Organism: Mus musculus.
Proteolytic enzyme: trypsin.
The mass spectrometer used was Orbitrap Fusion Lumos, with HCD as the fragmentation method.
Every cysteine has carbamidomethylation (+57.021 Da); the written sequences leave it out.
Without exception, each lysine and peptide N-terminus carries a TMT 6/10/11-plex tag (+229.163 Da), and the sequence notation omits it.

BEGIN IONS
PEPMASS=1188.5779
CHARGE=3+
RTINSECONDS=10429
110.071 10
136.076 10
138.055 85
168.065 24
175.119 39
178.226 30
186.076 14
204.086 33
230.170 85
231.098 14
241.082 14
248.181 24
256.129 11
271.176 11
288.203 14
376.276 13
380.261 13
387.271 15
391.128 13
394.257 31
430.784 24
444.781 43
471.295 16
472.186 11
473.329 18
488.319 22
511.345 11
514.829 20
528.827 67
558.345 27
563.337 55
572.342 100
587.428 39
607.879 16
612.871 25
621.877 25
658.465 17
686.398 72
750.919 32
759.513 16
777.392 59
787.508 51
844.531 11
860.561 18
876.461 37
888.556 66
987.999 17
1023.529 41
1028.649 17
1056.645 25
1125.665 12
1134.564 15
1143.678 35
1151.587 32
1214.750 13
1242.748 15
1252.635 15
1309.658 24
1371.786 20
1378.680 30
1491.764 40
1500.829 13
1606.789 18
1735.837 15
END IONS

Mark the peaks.
175.119 y1 +R | 288.203 y2 +I | 387.271 y3 +V | 488.319 y4 +T | 777.392 y6 +CE | 876.461 y7 +V | 1023.529 y8 +F | 1151.587 y9 +Q | 1252.635 y10 +T | 1309.658 y11 +G | 587.428 b1 +K | 658.465 b2 +A | 787.508 b3 +E | 394.257 b3²⁺ | 888.556 b4 +T | 444.781 b4²⁺ | 1056.645 b6 +PA | 528.827 b6²⁺ | 1143.678 b7 +S | 572.342 b7²⁺ | 1242.748 b8 +V | 621.877 b8²⁺ | 1371.786 b9 +E | 686.398 b9²⁺ | 1500.829 b10 +E | 750.919 b10²⁺ | 987.999 b14²⁺ | 271.176 y2-NH3 | 471.295 y4-NH3 | 1134.564 y9-NH3 | 1378.680 y12-H3PO4 | 1491.764 y13-H3PO4 | 1606.789 y14-H3PO4 | 1735.837 y15-H3PO4 | 1125.665 b7-H2O | 563.337 b7-H2O²⁺ | 612.871 b8-H2O²⁺ | 759.513 a3 | 860.561 a4 | 1028.649 a6 | 1214.750 a8 | 231.098 ET internal | 256.129 PAS internal | 391.128 CET internal | 230.170 cleaved tag

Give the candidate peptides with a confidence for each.
KAETPASVEETEEDLS[+79.9663]GTQFVCETVIR (0.98)

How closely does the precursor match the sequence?
The error is -1.0 ppm, given a calculated m/z of 1188.5791.

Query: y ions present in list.
y1, y2, y3, y4, y6, y7, y8, y9, y10 and y11.